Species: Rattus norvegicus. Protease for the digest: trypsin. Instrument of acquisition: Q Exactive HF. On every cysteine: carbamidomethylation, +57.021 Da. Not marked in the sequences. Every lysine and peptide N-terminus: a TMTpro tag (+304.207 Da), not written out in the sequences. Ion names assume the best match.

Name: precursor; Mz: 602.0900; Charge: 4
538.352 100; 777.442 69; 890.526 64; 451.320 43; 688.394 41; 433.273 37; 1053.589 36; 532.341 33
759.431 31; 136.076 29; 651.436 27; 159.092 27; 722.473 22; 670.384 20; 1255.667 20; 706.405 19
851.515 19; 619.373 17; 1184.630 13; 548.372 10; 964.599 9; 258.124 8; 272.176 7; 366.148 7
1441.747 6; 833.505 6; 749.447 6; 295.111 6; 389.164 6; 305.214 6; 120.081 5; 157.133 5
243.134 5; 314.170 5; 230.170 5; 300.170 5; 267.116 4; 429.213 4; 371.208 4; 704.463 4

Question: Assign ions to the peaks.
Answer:
m/z 136.08: imm(Y)
m/z 159.09: imm(W)
m/z 243.13: internal-LE
m/z 258.12: internal-AW
m/z 267.12: internal-YM-28
m/z 272.18: internal-WL-28
m/z 295.11: internal-YM
m/z 300.17: internal-WL
m/z 305.21: cleaved tag
m/z 314.17: internal-LEA
m/z 366.15: internal-YMA
m/z 371.21: internal-AWL
m/z 389.16: internal-MAW
m/z 429.21: internal-WLE
m/z 433.27: b2
m/z 451.32: y1
m/z 532.34: b3
m/z 538.35: y2
m/z 619.37: b4
m/z 651.44: y3
m/z 688.39: b5-18
m/z 704.46: y4-18
m/z 706.41: b5
m/z 722.47: y4
m/z 749.45: a6
m/z 759.43: b6-18
m/z 777.44: b6
m/z 833.51: y5-18
m/z 851.52: y5
m/z 890.53: b7
m/z 964.60: y6
m/z 1053.59: b8
m/z 1184.63: b9
m/z 1255.67: b10
m/z 1441.75: b11

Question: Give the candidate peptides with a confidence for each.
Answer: GAVSSALYMAWLEALSK [very strong, 99%]

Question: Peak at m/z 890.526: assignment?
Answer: Assignment for m/z 890.526: b7, i.e. the first 7 residues (GAVSSAL), charge 1+.